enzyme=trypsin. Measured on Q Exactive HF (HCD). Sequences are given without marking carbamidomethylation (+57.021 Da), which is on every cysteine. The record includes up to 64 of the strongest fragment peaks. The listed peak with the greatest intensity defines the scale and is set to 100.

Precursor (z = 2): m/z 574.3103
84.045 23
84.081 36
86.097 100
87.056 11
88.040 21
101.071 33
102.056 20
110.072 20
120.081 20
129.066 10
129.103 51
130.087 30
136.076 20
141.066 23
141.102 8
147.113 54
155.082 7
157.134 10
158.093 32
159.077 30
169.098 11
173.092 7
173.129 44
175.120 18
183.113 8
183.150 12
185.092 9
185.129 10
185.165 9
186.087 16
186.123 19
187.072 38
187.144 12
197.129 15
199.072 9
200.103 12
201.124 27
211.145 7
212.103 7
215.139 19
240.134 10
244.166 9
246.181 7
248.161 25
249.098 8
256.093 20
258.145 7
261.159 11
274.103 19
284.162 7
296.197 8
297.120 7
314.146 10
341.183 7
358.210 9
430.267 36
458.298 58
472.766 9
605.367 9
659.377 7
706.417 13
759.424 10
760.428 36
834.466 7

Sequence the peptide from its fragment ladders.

The precursor sits at m/z 574.3103 with charge 2+, so the neutral mass is 1146.606 Da.

y series from the C-terminal end, starting value H2O + H+ (19.018):
y1 147.113: +128.095 = K
y2 248.161: +101.048 = T
y4 458.298: +210.137 = possibly L/I + P
y5 605.367: +147.069 = F
y6 706.417: +101.050 = T
y7 834.466: +128.049 = Q
The whole peptide (MH+) lies 313.15 above the last y ion, matching a gap of unknown composition

Series: b; read from: N-terminus; start: a proton (1.007):
b2 186.087: +185.080 = possibly A + N, or G + Q
b3 314.146: +128.059 = Q

From these steps alone: <gap 185.080>QQTF<gap 210.137>TK.

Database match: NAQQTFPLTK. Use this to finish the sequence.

NA accounts for the 185.080 gap (calc. 185.080).
PL accounts for the 210.137 gap (calc. 210.137).
Its calculated mass is 1146.603 Da, and the precursor gives 1146.606.

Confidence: high
What each peak is:
84.05: Q-NH3 immonium
84.08: K-NH3 immonium
86.10: L/I immonium
87.06: a1
101.07: Q immonium
120.08: F immonium
129.10: y1-H2O
130.09: y1-NH3
147.11: y1
158.09: a2
186.09: b2
248.16: y2
297.12: b3-NH3
314.15: b3
358.21: internal-FPL
458.30: y4
472.77: y8-H2O^2
605.37: y5
706.42: y6
834.47: y7